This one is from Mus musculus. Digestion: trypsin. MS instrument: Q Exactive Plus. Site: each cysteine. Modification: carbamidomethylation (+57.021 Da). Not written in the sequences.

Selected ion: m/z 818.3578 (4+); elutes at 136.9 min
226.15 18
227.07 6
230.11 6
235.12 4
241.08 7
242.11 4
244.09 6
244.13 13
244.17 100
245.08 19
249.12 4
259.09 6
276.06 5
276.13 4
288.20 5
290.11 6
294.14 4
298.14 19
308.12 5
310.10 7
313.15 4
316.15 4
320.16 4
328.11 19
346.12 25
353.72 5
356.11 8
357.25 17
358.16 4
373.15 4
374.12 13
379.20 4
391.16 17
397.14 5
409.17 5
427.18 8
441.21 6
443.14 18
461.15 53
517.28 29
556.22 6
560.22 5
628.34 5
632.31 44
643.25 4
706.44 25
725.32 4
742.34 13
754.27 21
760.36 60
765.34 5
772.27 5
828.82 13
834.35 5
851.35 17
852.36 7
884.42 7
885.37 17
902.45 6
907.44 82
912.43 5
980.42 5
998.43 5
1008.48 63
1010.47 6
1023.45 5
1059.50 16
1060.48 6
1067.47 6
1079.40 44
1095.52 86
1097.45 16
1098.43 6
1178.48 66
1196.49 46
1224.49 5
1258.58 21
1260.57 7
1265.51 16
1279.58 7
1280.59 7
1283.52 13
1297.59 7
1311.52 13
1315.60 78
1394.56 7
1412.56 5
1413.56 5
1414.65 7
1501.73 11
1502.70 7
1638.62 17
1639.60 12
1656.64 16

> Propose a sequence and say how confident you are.
ESESSDHPPMVSEEDISVGYSTFQDCLPK
Confidence: 0.99

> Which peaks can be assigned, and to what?
244.17: y2 | 1095.52: y9 | 907.44: y7 | 1315.60: y11 | 1178.48: b11-H2O | 1008.48: y8 | 760.36: y6 | 461.15: SEED internal | 1196.49: b11 | 632.31: y5 | 1079.40: b10-H2O | 517.28: y4 | 346.12: b3 | 1258.58: y10 | 754.27: b7-H2O | 245.08: ED internal | 298.14: VSE-H2O internal | 328.11: b3-H2O | 226.15: y2-H2O | 391.16: FQD internal | 885.37: b16^2 | 357.25: y3 | 1638.62: b15-H2O | 1265.51: b12-H2O | 1656.64: b15 | 374.12: EED internal | 1283.52: b12 | 828.82: b15^2 | 244.13: SVG internal | 356.11: EED-H2O internal | 1297.59: y11-H2O | 241.08: EE-H2O internal | 1394.56: b13-H2O | 290.11: GYS-H2O internal | 244.09: QD internal | 227.07: ED-H2O internal | 259.09: EE internal | 1413.56: b13 iso1 | 772.27: b7 | 409.17: GYST internal | 1412.56: b13 | 308.12: GYS internal | 276.06: DC internal | 276.13: FQ internal | 249.12: TF internal | 316.15: VSE internal | 235.12: HP internal | 320.16: VGY internal | 358.16: EDI internal

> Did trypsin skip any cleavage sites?
Zero missed sites.

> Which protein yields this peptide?
Ankyrin-2 (Ank2, Q8C8R3), residues 3653 to 3681.